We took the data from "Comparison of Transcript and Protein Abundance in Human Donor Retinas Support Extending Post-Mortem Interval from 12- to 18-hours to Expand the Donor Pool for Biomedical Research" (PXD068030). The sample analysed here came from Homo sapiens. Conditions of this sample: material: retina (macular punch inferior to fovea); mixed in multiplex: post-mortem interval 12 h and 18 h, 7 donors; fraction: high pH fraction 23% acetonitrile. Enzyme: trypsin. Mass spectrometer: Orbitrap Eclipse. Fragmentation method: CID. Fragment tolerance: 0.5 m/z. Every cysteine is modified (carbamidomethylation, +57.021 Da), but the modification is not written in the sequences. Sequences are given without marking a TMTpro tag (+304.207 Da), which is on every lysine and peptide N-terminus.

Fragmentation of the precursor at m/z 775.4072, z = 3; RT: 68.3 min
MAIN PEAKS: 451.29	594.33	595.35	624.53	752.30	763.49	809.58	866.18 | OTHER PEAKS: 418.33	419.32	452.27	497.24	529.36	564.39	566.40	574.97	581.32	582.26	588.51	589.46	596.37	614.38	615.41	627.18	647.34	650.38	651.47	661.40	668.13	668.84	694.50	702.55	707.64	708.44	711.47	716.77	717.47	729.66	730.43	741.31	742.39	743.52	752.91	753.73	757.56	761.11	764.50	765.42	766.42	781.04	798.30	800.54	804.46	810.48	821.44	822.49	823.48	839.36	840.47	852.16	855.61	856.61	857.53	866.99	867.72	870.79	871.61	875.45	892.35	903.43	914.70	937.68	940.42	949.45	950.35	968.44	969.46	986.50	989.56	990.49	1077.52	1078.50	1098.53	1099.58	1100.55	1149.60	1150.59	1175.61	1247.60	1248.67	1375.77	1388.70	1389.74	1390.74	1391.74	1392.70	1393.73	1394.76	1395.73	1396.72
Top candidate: LTMLPECPEGAGGLPPPQR - 99%
Mods: only the fixed ones
Theoretical neutral mass: 2323.1989 Da
Cleavages seen: 12 of 18
Taxon: Homo sapiens
Measured neutral mass: 2323.200 Da
Residues the ladder does not order: P5-E6, P8-E9, G10-A11, P16-R19
Explained peaks: y_4 = 497.24, y_5 = 594.33, y_7 = 764.50, y_8 = 821.44, y_10 = 949.45, y_12 = 1175.61, y_12++ = 588.51, y_17++ = 903.43, b_1 = 418.33, b_3 = 650.38, b_4 = 763.49, b_6 = 989.56, b_7 = 1149.60, b_9 = 1375.77, b_11++ = 752.30, b_13++ = 809.58, b_14++ = 866.18, b_11-H2O++ = 743.52, y_5 13C = 595.35, b_3 13C = 651.47, y_7 13C = 765.42, y_8 13C = 822.49, y_10 13C = 950.35, b_7 13C = 1150.59